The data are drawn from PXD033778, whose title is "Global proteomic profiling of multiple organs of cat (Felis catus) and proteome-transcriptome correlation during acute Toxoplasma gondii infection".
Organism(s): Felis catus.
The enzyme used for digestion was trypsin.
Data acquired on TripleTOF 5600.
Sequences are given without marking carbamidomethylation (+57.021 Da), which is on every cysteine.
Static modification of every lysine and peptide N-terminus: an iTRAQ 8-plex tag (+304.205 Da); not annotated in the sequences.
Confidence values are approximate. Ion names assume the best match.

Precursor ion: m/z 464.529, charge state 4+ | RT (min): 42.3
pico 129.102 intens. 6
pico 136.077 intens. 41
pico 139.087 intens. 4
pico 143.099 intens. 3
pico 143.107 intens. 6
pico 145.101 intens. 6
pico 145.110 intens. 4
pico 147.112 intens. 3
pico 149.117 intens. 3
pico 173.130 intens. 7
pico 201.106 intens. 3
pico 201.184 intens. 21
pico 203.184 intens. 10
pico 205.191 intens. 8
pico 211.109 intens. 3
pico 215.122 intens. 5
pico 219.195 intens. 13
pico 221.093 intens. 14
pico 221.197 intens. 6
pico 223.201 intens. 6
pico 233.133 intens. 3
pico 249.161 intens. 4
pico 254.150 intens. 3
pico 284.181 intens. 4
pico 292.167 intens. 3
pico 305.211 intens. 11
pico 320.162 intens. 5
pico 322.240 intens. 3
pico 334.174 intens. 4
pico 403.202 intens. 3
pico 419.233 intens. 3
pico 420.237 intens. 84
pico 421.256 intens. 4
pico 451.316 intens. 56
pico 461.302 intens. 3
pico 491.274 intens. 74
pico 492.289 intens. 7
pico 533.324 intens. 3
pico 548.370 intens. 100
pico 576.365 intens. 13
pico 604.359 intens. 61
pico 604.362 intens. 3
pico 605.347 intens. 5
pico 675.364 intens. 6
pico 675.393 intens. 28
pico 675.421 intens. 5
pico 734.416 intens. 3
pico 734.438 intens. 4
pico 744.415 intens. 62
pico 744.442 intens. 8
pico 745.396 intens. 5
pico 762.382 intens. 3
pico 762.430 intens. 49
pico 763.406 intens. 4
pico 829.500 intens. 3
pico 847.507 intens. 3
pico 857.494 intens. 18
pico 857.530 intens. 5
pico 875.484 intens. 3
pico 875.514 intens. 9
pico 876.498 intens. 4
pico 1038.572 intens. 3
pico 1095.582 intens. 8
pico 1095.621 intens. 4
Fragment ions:
y1+ +K 451.316
y2+ +P 548.370
b1+ +D 420.237
b2+ +A 491.274
b3+ +L 604.362
b4+ +A 675.393
b5+ +S 762.430
b6+ +I 875.514
b7+ +Y 1038.572
b8+ +G 1095.582
b5-H2O+ 744.415
b6-H2O+ 857.494
a3+ 576.365
YG internal 221.093
IYG internal 334.174
immonium Y 136.077
tag ion 305.211
Sequence: DALASIYGVIPK (99%)
PTMs: only the fixed ones
Calculated mass: 1854.1076 Da
Source protein: Ribonuclease T2 (RNASET2, A0ABI7YUC1)
Species: Felis catus
Neutral mass: 1854.087 Da
Order taken from the database: V9-I10